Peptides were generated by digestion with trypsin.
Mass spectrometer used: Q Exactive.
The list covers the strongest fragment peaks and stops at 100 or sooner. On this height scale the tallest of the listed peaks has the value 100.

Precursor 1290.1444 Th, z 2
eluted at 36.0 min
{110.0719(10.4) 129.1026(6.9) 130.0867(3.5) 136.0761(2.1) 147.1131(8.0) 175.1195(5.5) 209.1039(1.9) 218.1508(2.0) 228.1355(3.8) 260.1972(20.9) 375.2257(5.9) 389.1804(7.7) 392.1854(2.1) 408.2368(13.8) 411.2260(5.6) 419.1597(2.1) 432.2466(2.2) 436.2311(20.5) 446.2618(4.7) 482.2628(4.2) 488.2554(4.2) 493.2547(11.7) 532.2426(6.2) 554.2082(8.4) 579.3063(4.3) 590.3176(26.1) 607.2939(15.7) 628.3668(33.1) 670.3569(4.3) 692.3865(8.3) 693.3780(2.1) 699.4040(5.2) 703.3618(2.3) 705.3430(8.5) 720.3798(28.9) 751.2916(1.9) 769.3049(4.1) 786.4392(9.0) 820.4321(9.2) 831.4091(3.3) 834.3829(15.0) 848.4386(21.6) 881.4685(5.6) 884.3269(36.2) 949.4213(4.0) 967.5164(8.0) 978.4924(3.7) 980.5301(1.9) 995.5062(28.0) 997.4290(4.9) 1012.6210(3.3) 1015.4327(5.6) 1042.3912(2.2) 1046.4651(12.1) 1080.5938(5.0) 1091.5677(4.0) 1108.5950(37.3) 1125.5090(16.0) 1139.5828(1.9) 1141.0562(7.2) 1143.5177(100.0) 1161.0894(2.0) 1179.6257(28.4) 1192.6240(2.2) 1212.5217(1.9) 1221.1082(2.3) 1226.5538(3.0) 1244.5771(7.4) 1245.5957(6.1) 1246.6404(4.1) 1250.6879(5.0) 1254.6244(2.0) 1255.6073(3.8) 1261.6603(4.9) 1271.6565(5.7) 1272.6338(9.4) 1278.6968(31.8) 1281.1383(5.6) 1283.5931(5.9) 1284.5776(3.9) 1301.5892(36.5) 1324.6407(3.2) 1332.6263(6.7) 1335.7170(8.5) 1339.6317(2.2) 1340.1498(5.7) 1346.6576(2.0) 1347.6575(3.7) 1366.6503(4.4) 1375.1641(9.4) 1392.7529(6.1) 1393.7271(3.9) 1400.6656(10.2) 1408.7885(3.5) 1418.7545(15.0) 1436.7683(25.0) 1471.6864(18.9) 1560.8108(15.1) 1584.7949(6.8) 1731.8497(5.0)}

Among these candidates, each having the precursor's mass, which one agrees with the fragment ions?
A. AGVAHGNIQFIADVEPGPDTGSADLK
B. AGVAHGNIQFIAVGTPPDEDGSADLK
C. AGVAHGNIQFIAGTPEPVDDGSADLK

B, which is AGVAHGNIQFIAVGTPPDEDGSADLK.

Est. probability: 99%
Peak assignments:
110.0719 immonium H
129.1026 y1-H2O
130.0867 y1-NH3
147.1131 y1
209.1039 internal-AH
228.1355 b3
260.1972 y2
375.2257 y3
408.2368 a5
436.2311 b5
446.2618 y4
493.2547 b6
554.2082 internal-PPDED
590.3176 y6
607.2939 b7
692.3865 a8
703.3618 b8-NH3
705.3430 y7
720.3798 b8
831.4091 b9-NH3
834.3829 y8
848.4386 b9
949.4213 y9
967.5164 a10
978.4924 b10-NH3
995.5062 b10
1046.4651 y10
1080.5938 a11
1091.5677 b11-NH3
1108.5950 b11
1125.5090 y11-H2O
1141.0562 y22 2+
1143.5177 y11
1179.6257 b12
1226.5538 y12-H2O
1244.5771 y12
1254.6244 y25 2+
1261.6603 b13-NH3
1278.6968 b13
1281.1383 precursor-H2O 2+
1301.5892 y13
1335.7170 b14
1400.6656 y14
1418.7545 b15-H2O
1436.7683 b15
1471.6864 y15
1584.7949 y16
1731.8497 y17